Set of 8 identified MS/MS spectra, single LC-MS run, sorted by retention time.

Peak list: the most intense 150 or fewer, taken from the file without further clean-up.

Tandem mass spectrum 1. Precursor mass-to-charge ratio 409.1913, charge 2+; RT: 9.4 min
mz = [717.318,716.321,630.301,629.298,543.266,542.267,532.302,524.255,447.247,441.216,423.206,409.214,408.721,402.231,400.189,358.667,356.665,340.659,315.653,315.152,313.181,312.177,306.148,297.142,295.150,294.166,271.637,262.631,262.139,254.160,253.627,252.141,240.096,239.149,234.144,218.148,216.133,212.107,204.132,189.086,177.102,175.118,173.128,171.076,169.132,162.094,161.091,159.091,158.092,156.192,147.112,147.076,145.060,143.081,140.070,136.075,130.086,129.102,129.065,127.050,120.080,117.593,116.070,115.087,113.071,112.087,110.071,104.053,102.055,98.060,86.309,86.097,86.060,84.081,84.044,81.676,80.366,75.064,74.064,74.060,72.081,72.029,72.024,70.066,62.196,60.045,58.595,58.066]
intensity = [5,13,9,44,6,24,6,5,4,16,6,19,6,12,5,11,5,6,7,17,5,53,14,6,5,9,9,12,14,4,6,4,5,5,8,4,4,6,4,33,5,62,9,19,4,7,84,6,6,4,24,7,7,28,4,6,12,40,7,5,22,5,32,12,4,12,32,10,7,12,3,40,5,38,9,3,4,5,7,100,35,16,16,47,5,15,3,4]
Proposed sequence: TSSTEHR - 99%
Precursor mass error: -5.6 ppm | Protein: Cysteine desulfurase IscS (iscS, A0A0K2GIC1) | Measured neutral mass: 816.368 Da | Order not fixed by the main ion series: none
Peak identities: 60.05 -> immonium S | 74.06 -> a1 | 75.06 -> a1 M+1 | 84.04 -> immonium E-H2O | 102.06 -> immonium E | 110.07 -> immonium H | 112.09 -> immonium R-NH3 | 158.09 -> y1-NH3 | 161.09 -> a2 | 162.09 -> a2 M+1 | 171.08 -> b2-H2O | 175.12 -> y1 | 189.09 -> b2 | 262.63 -> y4-H2O++ | 271.64 -> y4++ | 294.17 -> y2-H2O | 295.15 -> y2-NH3 | 306.15 -> y5-H2O++ | 312.18 -> y2 | 313.18 -> y2 M+1 | 315.15 -> y5++ | 315.65 -> y5++ M+1 | 358.67 -> y6++ | 400.19 -> parent-H2O++ | 423.21 -> y3-H2O | 441.22 -> y3 | 524.26 -> y4-H2O | 542.27 -> y4 | 543.27 -> y4 M+1 | 629.30 -> y5 | 630.30 -> y5 M+1 | 716.32 -> y6 | 717.32 -> y6 M+1

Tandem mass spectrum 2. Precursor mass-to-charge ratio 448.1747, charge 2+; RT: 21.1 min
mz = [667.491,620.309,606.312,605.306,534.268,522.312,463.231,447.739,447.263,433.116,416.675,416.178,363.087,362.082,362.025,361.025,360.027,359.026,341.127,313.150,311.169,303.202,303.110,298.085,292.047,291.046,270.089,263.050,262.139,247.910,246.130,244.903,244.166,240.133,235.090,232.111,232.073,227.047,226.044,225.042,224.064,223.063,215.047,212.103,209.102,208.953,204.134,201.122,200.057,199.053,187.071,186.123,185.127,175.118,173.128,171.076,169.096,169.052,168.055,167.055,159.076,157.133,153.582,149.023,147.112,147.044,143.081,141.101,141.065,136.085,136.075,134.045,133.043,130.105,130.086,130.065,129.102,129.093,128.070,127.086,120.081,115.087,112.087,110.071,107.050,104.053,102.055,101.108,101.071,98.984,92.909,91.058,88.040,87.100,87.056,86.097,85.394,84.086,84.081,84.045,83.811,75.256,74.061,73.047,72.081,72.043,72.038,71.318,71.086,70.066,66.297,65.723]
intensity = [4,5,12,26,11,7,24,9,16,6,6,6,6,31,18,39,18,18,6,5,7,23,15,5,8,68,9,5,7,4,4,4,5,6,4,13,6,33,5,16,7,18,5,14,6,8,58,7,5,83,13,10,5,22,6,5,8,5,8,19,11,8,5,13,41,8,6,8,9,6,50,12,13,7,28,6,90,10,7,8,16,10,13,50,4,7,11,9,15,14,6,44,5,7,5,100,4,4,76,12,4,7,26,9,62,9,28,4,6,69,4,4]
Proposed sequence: C(pyrocam)M(ox)AAC(cam)VGK - 90%
Precursor mass error: -5.5 ppm | Measured neutral mass: 894.335 Da | Order not fixed by the main ion series: C1-M2
Peak identities: 72.08 -> immonium V | 84.08 -> immonium K-NH3 | 101.11 -> immonium K | 104.05 -> immonium M | 129.10 -> y1-H2O | 130.09 -> y1-NH3 | 130.11 -> y1-H2O M+1 | 133.04 -> immonium C(cam) | 147.11 -> y1 | 186.12 -> y2-H2O | 204.13 -> y2 | 227.05 -> b2-CH4SO | 263.05 -> a2 | 291.05 -> b2 | 292.05 -> b2 M+1 | 298.09 -> b3-CH4SO | 303.11 -> AAC(cam) internal | 303.20 -> y3 | 362.08 -> b3 | 363.09 -> b3 M+1 | 416.18 -> parent-CH4SO++ | 416.68 -> parent-CH4SO++ M+1 | 433.12 -> b4 | 463.23 -> y4 | 534.27 -> y5 | 605.31 -> y6 | 606.31 -> y6 M+1

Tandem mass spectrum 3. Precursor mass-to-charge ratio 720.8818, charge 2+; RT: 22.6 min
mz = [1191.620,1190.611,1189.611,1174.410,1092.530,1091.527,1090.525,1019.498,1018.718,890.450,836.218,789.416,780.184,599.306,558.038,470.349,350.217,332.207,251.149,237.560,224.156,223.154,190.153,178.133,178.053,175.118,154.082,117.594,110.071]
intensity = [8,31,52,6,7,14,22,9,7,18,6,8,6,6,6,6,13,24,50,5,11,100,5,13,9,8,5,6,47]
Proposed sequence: HIVAETTGGSIQAR via the M+1 peak - 90%
Protein: Novel STAND NTPase 5 domain-containing protein (NITMOv2_0746, A0A0K2G995) | Measured neutral mass: 1439.749 Da (M+1 peak) | Order not fixed by the main ion series: H1-I2, E5-T6, T7-A13
Peak identities: 110.07 -> immonium H | 175.12 -> y1 | 223.15 -> a2 | 224.16 -> a2 M+1 | 251.15 -> b2 | 332.21 -> b3-H2O | 350.22 -> b3 | 789.42 -> y8 | 1019.50 -> y10 | 1189.61 -> y12 | 1190.61 -> y12 M+1 | 1191.62 -> y12 M+2

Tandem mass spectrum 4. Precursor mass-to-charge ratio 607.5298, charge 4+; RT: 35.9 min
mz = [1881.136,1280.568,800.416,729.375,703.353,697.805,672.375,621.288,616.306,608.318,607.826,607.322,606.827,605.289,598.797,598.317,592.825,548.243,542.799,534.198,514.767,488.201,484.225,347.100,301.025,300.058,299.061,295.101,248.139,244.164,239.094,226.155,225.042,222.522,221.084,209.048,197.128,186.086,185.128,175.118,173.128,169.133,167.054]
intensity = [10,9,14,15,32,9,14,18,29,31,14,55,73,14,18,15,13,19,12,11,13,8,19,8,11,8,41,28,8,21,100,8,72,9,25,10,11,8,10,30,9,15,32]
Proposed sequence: KATAEDLAAC(cam)DALC(cam)TNVHGHDR via the M+2 peak - 90%
Protein: N-acetyltransferase domain-containing protein (NITMOv2_1961, A0A0K2GBQ2) | Measured neutral mass: 2426.090 Da (M+2 peak) | Order not fixed by the main ion series: K1-D6, A9-C10, D11-L13, C14-V17, G19-D21
Peak identities: 175.12 -> y1 | 347.10 -> AC(cam)D internal | 484.23 -> y4 | 548.24 -> y9++ | 616.31 -> b6 | 621.29 -> y5 | 697.81 -> y12++ | 729.38 -> b7 | 800.42 -> b8

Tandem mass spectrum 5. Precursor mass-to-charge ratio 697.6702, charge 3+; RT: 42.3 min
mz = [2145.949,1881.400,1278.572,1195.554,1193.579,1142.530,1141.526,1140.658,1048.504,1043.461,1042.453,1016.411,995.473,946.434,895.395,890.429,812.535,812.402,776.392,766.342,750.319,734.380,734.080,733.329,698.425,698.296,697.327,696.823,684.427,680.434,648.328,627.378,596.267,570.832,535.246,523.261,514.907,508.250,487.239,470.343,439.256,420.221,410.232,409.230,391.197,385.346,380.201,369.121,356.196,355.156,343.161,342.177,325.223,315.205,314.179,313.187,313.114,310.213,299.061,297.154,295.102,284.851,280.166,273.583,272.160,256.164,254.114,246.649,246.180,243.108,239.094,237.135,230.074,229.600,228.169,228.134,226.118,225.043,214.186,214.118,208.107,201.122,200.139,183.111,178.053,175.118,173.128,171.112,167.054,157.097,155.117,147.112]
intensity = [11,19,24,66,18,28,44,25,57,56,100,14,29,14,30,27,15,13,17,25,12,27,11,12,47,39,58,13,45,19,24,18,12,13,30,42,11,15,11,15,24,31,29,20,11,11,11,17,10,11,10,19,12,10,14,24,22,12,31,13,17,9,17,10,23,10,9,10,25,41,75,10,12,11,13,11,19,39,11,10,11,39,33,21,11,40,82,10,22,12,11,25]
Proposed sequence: AKNQVEAAHVFEQDSNFR via the M+1 peak - 95%
Protein: Putative Zn-dependent peptidase, M16 family (NITMOv2_4176, A0A0K2GHZ8) | Measured neutral mass: 2089.989 Da (M+1 peak) | Order not fixed by the main ion series: A1-K2, Q4-A8, Q13-D14, S15-F17
Peak identities: 175.12 -> y1 | 183.11 -> b2-NH3 | 200.14 -> b2 | 297.15 -> b3-NH3 | 314.18 -> b3 | 342.18 -> NQV internal | 523.26 -> y4 | 766.34 -> y6 | 895.40 -> y7 | 1042.45 -> y8 | 1043.46 -> y8 M+1 | 1141.53 -> y9 | 1142.53 -> y9 M+1 | 1278.57 -> y10

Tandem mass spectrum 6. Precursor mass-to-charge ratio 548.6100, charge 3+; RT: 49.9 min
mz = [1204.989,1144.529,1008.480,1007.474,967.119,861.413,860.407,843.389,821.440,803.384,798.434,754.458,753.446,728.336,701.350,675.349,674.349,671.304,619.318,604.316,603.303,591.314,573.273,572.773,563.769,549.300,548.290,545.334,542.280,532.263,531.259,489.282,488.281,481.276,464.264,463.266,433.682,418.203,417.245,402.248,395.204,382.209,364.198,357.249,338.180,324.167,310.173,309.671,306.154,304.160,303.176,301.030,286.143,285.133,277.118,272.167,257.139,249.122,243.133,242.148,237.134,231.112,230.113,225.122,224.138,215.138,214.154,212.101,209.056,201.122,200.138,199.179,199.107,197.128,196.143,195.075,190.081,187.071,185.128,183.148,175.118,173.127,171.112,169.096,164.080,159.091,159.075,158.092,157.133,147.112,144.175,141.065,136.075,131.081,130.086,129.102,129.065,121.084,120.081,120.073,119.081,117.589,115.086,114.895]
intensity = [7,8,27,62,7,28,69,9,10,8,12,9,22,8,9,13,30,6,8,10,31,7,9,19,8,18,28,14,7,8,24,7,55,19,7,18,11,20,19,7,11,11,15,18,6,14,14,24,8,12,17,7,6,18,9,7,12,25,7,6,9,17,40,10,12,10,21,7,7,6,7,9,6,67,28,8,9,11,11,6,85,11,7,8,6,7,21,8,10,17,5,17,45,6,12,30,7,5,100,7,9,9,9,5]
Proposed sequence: QLASVHFGEADAIER via the M+1 peak - 99%
Protein: Putative deoxyribonuclease YabD (yabD, A0A0K2GG65) | Measured neutral mass: 1642.808 Da (M+1 peak) | Order not fixed by the main ion series: Q1-L2, A3-V5
Peak identities: 120.08 -> immonium F | 121.08 -> immonium F M+1 | 131.08 -> AS-CO internal | 141.07 -> AS-H2O internal | 157.13 -> LA-CO internal | 158.09 -> y1-NH3 | 159.08 -> AS internal | 175.12 -> y1 | 185.13 -> LA internal | 187.07 -> GE internal | 214.15 -> a2 | 215.14 -> IE-CO internal | 224.14 -> b2-H2O | 225.12 -> b2-NH3 | 237.13 -> VH internal | 242.15 -> b2 | 243.13 -> IE internal | 257.14 -> HF-CO internal | 285.13 -> HF internal | 304.16 -> y2 | 306.15 -> SVH-H2O internal | 309.67 -> b6-H2O++ | 310.17 -> b6-H2O++ M+1 | 324.17 -> SVH internal | 382.21 -> b4-H2O | 395.20 -> ASVH internal | 417.25 -> y3 | 481.28 -> b5-H2O | 488.28 -> y4 | 489.28 -> y4 M+1 | 542.28 -> parent-H2O+++ | 563.77 -> y10-H2O++ | 572.77 -> y10++ | 573.27 -> y10++ M+1 | 603.30 -> y5 | 619.32 -> b6-NH3 | 674.35 -> y6 | 675.35 -> y6 M+1 | 701.35 -> y13++ | 803.38 -> y7 | 843.39 -> y8-NH3 | 860.41 -> y8 | 861.41 -> y8 M+1 | 1007.47 -> y9 | 1008.48 -> y9 M+1 | 1144.53 -> y10

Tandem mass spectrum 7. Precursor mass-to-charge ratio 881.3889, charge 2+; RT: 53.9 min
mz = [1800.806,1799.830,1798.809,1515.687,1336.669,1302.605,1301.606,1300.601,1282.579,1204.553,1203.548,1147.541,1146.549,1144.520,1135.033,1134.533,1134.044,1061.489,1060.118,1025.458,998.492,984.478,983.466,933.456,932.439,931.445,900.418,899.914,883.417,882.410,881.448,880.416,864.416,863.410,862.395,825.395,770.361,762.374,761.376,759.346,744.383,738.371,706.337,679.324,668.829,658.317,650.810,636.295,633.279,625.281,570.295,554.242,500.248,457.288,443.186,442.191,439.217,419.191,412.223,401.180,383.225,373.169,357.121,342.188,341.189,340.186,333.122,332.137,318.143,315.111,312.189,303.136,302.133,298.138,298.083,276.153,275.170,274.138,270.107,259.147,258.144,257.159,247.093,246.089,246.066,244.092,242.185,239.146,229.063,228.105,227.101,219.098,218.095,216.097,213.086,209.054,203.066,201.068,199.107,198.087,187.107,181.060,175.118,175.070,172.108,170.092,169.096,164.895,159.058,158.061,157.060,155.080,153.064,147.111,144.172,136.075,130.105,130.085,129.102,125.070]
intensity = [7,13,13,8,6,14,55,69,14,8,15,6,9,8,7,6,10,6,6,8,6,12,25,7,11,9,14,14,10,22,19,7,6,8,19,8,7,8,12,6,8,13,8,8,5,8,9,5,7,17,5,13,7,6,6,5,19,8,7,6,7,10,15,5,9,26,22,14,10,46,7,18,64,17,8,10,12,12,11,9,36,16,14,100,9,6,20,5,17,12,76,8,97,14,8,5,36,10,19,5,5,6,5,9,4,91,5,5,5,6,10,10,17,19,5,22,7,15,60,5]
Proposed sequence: NMSQPGYTGSLADYEK via the M+1 peak - 99%
Protein: NADH-quinone oxidoreductase subunit F (nuoF, A0A0K2G7R9) | Measured neutral mass: 1760.763 Da (M+1 peak) | Order not fixed by the main ion series: N1-M2, G6-Y7, T8-G9
Peak identities: 129.10 -> y1-H2O | 130.09 -> y1-NH3 | 130.11 -> y1-H2O M+1 | 136.08 -> immonium Y | 147.11 -> y1 | 218.10 -> a2 | 219.10 -> a2 M+1 | 229.06 -> b2-NH3 | 246.09 -> b2 | 247.09 -> b2 M+1 | 258.14 -> y2-H2O | 259.15 -> y2-H2O M+1 | 276.15 -> y2 | 315.11 -> b3-H2O | 318.14 -> PGY internal | 333.12 -> b3 | 419.19 -> PGYT internal | 439.22 -> y3 | 554.24 -> y4 | 625.28 -> y5 | 650.81 -> y12++ | 738.37 -> y6 | 825.40 -> y7 | 983.47 -> y9 | 984.48 -> y9 M+1 | 1203.55 -> y11 | 1204.55 -> y11 M+1 | 1282.58 -> y12-H2O | 1300.60 -> y12 | 1301.61 -> y12 M+1 | 1302.61 -> y12 M+2 | 1515.69 -> y14

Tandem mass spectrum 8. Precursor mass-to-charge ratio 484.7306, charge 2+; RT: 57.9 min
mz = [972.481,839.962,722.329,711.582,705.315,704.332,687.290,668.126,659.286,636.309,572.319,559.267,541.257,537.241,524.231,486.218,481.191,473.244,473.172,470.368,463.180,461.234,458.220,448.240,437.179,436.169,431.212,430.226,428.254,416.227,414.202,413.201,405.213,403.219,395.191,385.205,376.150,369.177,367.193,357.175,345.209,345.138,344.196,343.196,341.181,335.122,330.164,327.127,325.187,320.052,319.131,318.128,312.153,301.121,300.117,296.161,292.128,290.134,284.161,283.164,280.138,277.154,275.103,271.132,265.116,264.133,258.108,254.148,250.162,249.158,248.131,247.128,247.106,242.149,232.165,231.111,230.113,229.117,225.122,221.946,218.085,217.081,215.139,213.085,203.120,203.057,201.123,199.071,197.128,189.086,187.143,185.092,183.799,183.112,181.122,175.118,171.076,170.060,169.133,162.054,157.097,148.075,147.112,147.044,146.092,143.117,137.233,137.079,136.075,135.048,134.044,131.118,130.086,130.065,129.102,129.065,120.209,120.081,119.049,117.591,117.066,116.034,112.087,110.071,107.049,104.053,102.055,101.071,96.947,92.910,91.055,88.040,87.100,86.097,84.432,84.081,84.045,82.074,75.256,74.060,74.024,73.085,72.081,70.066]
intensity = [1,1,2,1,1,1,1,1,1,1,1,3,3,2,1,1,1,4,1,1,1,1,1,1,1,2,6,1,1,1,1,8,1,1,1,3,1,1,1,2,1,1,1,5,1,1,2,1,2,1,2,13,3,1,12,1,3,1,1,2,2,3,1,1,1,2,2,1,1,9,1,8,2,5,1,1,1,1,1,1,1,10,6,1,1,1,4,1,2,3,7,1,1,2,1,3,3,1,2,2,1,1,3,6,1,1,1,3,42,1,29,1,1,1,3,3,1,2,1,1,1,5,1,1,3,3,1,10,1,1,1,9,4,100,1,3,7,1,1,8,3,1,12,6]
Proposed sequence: TDTLQYLD - 99%
Precursor mass error: -3.3 ppm | Measured neutral mass: 967.447 Da | Order not fixed by the main ion series: T1-D2
Peak identities: 74.06 -> a1 | 84.05 -> immonium Q-NH3 | 86.10 -> immonium L/I | 87.10 -> immonium L/I M+1 | 88.04 -> immonium D | 101.07 -> immonium Q | 116.03 -> y1-H2O | 134.04 -> y1 | 135.05 -> y1 M+1 | 136.08 -> immonium Y | 137.08 -> immonium Y M+1 | 187.14 -> TL-CO internal | 189.09 -> a2 | 197.13 -> TL-H2O internal | 199.07 -> b2-H2O | 215.14 -> TL internal | 217.08 -> b2 | 218.09 -> b2 M+1 | 229.12 -> y2-H2O | 242.15 -> LQ internal | 247.13 -> y2 | 248.13 -> y2 M+1 | 249.16 -> YL-CO internal | 250.16 -> YL-CO internal M+1 | 264.13 -> QY-CO internal | 277.15 -> YL internal | 290.13 -> a3 | 292.13 -> QY internal | 300.12 -> b3-H2O | 301.12 -> b3-H2O M+1 | 312.15 -> DTL-H2O internal | 318.13 -> b3 | 319.13 -> b3 M+1 | 325.19 -> TLQ-H2O internal | 330.16 -> DTL internal | 343.20 -> TLQ internal | 403.22 -> a4 | 405.21 -> LQY internal | 413.20 -> b4-H2O | 414.20 -> b4-H2O M+1 | 431.21 -> b4 | 458.22 -> DTLQ internal | 541.26 -> b5-H2O | 559.27 -> b5 | 722.33 -> b6

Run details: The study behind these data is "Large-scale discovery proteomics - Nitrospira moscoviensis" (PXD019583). The sample was prepared from Nitrospira moscoviensis. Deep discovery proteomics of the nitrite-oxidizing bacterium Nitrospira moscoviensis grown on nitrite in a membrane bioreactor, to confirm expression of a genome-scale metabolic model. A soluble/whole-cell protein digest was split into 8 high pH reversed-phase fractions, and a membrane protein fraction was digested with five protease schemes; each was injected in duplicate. Recorded for this sample: run type: fraction series; strain: M-1; genome: NZ_CP011801.1; material: cells; medium: NOB mineral salts medium with nitrite; setting: membrane bioreactor, steady state; extract: soluble protein fraction, high pH reversed-phase fractionated; fraction: high pH fraction 3. Protease: trypsin. Recorded on Q Exactive.